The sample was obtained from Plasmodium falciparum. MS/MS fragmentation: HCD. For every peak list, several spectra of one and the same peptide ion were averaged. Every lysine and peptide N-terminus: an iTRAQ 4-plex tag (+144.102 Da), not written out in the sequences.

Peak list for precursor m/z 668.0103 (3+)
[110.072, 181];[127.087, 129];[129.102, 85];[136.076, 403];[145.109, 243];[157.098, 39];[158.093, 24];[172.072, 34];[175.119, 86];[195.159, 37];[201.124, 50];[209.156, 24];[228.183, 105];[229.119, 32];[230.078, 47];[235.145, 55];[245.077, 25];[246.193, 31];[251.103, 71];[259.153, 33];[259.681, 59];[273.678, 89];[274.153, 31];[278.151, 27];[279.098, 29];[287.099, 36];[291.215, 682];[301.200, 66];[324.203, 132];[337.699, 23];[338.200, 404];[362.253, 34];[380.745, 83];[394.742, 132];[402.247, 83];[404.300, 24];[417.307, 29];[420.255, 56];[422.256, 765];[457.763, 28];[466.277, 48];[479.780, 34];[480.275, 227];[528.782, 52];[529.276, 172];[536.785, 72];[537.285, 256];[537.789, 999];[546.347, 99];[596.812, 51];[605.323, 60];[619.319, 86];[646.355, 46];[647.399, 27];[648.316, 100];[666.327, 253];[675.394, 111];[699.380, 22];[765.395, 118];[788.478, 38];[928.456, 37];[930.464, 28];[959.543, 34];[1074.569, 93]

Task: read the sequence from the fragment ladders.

At charge 3+, a precursor m/z of 668.0103 gives a neutral mass of 2001.009 Da.

y fragments, read from the C-terminus, starting with one water and one proton (19.018):
y1 291.215: +272.197 = K(+144.10)
y2 422.256: +131.041 = M
y3 537.285: +115.029 = D
y4 666.327: +129.042 = E
y5 765.395: +99.068 = V
y6 928.456: +163.061 = Y
From the final y ion to the whole peptide (MH+): 1073.56 = an unassigned stretch

b series, N-terminal end first, starting from the mass of a proton (1.007):
b1 417.307: +416.300 = K(+144.10) with the terminal +144.10
b2 546.347: +129.040 = E
b3 675.394: +129.047 = E
b4 788.478: +113.084 = L/I
b6 959.543: +171.065 = possibly G + N
b7 1074.569: +115.026 = D

Putting the steps together: KEEL[171.065]DYVEDMK. This is not a full sequence. L stands for leucine or isoleucine, which have the same mass.

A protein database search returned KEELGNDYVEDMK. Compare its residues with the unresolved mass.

GN weighs 171.064, for the gap of 171.065.
Whole peptide: calculated 2001.009 Da, measured 2001.009.

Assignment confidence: very strong, 99%
Peaks accounted for: 136.08 Y immonium, 145.11 tag ion, 172.07 int GN, 201.12 int VE-CO, 209.16 b1^2, 229.12 int VE, 230.08 int ND, 245.08 int ED, 251.10 int DY-CO, 273.68 b2^2, 279.10 int DY, 287.10 int GND, 291.22 y1, 338.20 b3^2, 394.74 b4^2, 417.31 b1, 422.26 y2, 480.28 b6^2, 528.78 b7-H2O^2, 529.28 b7-NH3^2, 537.29 y3, 537.79 b7^2, 546.35 b2, 619.32 b8^2, 647.40 a3, 648.32 y4-H2O, 666.33 y4, 675.39 b3, 765.40 y5, 788.48 b4, 928.46 y6, 959.54 b6, 1074.57 b7